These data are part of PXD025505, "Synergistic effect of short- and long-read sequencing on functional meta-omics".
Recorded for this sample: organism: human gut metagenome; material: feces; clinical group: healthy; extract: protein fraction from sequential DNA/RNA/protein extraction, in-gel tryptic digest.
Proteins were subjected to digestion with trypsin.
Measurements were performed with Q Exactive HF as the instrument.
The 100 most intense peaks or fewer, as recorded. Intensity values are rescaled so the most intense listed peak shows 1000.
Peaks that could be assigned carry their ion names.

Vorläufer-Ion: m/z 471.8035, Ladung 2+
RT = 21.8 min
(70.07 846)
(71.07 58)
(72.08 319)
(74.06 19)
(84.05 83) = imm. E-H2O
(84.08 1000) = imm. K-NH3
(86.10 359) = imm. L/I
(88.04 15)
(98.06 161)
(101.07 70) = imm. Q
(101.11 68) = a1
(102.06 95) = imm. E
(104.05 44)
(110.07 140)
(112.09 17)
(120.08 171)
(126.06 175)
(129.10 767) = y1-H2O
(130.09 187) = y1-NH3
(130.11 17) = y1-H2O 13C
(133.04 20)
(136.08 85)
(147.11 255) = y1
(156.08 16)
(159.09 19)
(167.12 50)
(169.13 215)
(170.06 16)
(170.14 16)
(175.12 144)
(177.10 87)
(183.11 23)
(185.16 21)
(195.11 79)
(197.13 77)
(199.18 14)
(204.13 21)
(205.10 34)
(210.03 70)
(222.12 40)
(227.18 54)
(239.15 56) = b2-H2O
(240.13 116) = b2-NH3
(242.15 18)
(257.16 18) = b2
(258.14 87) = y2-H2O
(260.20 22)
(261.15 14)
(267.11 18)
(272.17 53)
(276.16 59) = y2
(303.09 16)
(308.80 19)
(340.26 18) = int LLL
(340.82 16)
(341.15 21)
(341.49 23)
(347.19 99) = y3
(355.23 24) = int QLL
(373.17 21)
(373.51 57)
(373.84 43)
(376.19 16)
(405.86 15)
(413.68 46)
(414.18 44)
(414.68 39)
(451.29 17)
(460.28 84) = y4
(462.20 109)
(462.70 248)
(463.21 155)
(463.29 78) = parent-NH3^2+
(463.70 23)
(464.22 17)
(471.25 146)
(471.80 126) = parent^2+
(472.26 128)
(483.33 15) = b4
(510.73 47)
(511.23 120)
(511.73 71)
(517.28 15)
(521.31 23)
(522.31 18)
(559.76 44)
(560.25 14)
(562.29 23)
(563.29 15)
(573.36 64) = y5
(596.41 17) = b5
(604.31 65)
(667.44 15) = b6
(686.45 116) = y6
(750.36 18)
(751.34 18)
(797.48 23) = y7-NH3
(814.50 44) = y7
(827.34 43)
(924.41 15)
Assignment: KQLLLAEK
Est. probability: 0.99
Modified residues: none; Formula: C43H79N11O12; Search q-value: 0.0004